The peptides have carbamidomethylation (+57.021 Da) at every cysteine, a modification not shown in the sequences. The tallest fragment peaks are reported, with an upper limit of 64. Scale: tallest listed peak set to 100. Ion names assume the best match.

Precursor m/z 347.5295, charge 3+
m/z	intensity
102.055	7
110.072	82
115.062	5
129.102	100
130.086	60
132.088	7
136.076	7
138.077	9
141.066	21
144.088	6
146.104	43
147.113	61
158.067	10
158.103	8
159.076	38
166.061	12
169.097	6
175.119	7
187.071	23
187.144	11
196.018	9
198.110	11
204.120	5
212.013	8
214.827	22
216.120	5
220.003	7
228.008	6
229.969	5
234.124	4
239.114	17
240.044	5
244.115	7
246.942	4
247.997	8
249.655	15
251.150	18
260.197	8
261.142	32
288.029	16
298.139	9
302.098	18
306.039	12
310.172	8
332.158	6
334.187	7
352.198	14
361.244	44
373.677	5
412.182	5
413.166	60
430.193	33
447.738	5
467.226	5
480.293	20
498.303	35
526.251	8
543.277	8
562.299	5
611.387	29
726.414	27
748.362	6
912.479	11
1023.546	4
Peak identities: 129.102 [y1-H2O], 110.072 [H immonium], 147.113 [y1], 130.086 [y1-NH3], 413.166 [b4-NH3], 361.244 [y3], 159.076 [internal GE-CO], 498.303 [y4], 430.193 [b4], 611.387 [y5], 726.414 [y6], 187.071 [internal GE], 480.293 [y4-H2O], 302.098 [internal GED], 251.150 [internal IH], 239.114 [internal HT], 249.655 [y4^2], 352.198 [internal IHT], 912.479 [y8], 298.139 [b3-NH3], 526.251 [b5-NH3], 260.197 [y2], 543.277 [b5], 334.187 [internal IHT-H2O], 102.055 [E immonium], 332.158 [b6-NH3^2], 169.097 [b2-NH3], 447.738 [b8^2], 412.182 [b4-H2O], 467.226 [internal DIHT]
Sequences that fit: {"KGEDIHTLK": "near certain"}
Modifications: none | Formula: C45H77N13O15 | Intensity explained: 70% | Backbone bonds with an ion: 7 of 8 | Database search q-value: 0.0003 | Protein: Pyruvate kinase 1 (pyk1, Q55863) | Location: 209-217 | Precursor neutral mass: 1039.567 Da | Order not fixed by the main ion series: G2-E3

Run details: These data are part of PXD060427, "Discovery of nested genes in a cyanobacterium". The sample was obtained from Synechocystis sp. PCC 6803. Conditions of this sample: strain: PCC 6803; material: cells; genotype: wild type with plasmid pVZ322S expressing Slr1079-3xFLAG; treatment: bait: Slr1079-3xFLAG; time: 24 h after rhamnose induction; medium: CD medium (high-density cultivation); extract: anti-FLAG co-immunoprecipitation eluate. Peptides were generated by digestion with trypsin. Acquired on Q Exactive HF. Charge deconvolution was applied to those fragments whose charge was readable.